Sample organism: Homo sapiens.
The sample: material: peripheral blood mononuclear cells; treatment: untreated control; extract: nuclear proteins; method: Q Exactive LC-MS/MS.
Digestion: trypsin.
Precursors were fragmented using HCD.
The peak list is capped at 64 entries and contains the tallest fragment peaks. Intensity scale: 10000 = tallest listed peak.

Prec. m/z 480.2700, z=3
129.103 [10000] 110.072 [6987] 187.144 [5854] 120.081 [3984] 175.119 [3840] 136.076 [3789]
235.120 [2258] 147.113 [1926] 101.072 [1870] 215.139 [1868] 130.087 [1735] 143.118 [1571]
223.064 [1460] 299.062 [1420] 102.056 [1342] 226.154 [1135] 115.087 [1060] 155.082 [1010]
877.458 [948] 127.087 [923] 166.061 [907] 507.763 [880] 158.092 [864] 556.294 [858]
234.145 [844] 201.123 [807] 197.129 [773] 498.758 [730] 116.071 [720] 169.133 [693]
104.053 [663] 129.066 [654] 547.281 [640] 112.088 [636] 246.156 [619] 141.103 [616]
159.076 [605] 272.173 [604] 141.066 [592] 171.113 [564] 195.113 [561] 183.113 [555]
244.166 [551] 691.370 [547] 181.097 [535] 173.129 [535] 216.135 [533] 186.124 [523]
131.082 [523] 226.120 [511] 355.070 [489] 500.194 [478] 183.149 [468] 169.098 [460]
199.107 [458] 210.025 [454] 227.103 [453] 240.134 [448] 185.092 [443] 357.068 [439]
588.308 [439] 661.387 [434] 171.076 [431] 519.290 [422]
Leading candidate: TLIPHTDGEKLSK
Reliability: firm, 99%
PTMs: none; Chemical formula: C63H107N17O21; Share of listed intensity explained: 45%; Bonds covered: 7 of 12; Organism: Homo sapiens
Assigned peaks: 147.11 y1 | 234.15 y2 | 661.39 y6 | 877.46 y8 | 507.76 y9++ | 556.29 y10++ | 215.14 b2 | 129.10 y1-H2O | 130.09 y1-NH3 | 216.14 y2-H2O | 498.76 y9-H2O++ | 547.28 y10-H2O++ | 197.13 b2-H2O | 187.14 a2 | 102.06 Imm-E | 110.07 Imm-H